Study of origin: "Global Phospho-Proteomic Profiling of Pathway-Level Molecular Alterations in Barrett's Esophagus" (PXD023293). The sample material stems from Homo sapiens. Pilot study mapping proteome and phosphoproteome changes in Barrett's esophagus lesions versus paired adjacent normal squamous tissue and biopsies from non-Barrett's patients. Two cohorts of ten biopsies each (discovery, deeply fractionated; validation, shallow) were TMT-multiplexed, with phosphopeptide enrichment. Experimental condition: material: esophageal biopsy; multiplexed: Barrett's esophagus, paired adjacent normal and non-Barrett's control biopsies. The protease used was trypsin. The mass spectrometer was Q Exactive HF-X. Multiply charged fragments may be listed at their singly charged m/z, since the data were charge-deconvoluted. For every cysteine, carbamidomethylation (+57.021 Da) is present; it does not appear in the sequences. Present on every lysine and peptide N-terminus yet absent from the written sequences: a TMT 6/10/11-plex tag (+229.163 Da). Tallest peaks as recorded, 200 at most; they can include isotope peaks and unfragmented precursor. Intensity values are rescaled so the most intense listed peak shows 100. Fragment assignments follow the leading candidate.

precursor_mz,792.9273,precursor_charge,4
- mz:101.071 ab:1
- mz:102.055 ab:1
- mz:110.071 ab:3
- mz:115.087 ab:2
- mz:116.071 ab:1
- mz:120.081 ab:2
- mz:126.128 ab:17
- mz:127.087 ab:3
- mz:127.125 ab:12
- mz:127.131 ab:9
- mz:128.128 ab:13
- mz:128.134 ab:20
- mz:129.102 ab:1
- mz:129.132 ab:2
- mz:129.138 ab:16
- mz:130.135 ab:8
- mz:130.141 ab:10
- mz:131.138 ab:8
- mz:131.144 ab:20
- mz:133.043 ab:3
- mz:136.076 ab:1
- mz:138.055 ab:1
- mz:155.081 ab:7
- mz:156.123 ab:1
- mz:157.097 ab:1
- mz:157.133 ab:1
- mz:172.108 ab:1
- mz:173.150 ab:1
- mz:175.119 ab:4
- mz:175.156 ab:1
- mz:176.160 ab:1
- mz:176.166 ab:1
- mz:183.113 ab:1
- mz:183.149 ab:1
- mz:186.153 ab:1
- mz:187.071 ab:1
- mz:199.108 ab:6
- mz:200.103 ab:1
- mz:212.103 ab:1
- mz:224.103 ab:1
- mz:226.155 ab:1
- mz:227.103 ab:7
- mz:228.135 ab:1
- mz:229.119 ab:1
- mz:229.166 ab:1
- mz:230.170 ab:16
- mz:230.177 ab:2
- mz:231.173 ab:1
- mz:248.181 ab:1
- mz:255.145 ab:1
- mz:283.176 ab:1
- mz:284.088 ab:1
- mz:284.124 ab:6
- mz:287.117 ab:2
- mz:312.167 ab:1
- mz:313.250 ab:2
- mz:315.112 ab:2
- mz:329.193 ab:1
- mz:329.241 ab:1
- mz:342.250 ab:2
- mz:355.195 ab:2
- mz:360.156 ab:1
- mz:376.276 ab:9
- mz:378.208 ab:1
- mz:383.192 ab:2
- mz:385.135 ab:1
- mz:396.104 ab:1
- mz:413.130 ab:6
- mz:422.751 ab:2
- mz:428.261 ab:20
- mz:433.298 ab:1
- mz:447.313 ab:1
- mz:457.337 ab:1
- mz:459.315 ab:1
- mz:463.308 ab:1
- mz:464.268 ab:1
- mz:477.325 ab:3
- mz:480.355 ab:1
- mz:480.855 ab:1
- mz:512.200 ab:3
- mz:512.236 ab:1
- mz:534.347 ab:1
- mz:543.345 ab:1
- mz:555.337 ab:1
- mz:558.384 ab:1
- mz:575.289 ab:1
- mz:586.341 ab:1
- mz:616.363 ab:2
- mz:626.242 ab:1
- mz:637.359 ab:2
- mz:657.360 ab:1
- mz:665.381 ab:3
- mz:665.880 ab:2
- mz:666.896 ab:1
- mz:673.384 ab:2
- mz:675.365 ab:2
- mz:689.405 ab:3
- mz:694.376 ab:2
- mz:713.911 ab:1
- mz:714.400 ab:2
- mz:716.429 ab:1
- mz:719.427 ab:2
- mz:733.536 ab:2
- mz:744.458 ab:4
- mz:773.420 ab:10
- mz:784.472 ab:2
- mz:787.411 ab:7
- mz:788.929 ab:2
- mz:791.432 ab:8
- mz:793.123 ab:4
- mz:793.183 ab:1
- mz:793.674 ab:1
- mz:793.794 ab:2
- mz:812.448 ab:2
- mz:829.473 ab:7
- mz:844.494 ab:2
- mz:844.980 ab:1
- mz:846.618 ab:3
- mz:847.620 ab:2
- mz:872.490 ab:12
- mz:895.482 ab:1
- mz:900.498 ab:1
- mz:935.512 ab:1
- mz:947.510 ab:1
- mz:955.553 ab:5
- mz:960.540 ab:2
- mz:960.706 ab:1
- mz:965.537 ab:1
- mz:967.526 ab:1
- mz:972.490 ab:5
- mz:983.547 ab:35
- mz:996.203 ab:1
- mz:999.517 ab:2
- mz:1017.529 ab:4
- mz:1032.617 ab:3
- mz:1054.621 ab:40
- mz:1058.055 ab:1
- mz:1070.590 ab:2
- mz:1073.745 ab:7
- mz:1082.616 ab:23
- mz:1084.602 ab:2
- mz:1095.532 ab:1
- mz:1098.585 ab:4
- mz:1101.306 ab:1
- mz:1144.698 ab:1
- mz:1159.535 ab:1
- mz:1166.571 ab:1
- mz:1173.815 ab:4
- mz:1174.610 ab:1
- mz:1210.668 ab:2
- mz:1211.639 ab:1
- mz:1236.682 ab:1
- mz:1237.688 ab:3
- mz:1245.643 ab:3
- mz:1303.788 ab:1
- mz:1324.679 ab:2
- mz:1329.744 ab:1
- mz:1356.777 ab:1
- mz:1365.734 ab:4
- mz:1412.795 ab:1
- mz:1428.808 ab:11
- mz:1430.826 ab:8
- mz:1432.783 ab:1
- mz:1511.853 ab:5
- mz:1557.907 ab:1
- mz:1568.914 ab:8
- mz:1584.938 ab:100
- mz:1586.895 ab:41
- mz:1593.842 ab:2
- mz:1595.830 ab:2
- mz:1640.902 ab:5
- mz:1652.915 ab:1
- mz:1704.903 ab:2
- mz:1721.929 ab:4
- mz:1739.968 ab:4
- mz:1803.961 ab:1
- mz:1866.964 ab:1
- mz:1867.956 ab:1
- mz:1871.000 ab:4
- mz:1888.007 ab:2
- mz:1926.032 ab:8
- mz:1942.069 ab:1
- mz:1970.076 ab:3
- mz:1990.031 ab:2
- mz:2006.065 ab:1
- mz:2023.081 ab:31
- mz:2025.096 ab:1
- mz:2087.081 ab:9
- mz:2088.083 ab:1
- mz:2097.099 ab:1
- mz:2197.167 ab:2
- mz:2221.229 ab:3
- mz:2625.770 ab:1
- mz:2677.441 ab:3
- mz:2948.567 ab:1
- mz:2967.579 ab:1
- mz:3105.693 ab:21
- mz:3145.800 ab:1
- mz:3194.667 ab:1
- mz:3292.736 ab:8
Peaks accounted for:
- immonium Q, 101.071
- immonium E, 102.055
- immonium F, 120.081
- reporter, 126.128
- reporter, 127.125
- reporter, 127.131
- reporter, 128.128
- reporter, 128.134
- reporter, 129.132
- reporter, 129.138
- reporter, 130.135
- reporter, 130.141
- reporter, 131.138
- reporter, 131.144
- y1, 175.119
- internal GPG, 212.103
- tag ion, 230.170
- tag ion 13C, 231.173
- y2-NH3, 255.145
- internal PGE, 284.124
- y3-NH3, 312.167
- y3, 329.193
- internal PFD, 360.156
- internal VPGE, 383.192
- y4, 428.261
- internal PGEVE, 512.236
- internal KGQ, 543.345
- b3, 616.363
- y10++, 665.381
- y10++ 13C, 665.880
- b4, 673.384
- y7, 787.411
- b6-NH3, 812.448
- b6, 829.473
- b23+++, 947.510
- a8, 955.553
- b8-H2O, 965.537
- y9, 972.490
- b8, 983.547
- a9, 1054.621
- b9, 1082.616
- b11, 1236.682
- y10, 1329.744
- b12, 1365.734
- y11, 1428.808
- y12-CH4SO, 1511.853
- b14, 1593.842
- y13-CH4SO, 1640.902
- y13, 1704.903
- y14-CH4SO, 1739.968
- y14, 1803.961
- y16-CH4SO, 1926.032
- y16, 1990.031
- y17-CH4SO, 2023.081
- y17, 2087.081
- y17 13C, 2088.083
- b22-CH4SO, 2677.441
Sequence: RTEGVGPGVPGEVEM(+15.99)VKGQPFDVGPR
ID confidence: almost certain
Elemental formula: C133[13C]8H228N36[15N]2O42S | Mass error: -0.1 ppm | Share of listed intensity explained: 48% | Order not fixed by the main ion series: R1-E3, V5-G6, P7-G8, G18-Q19, P20-D22, G24-P25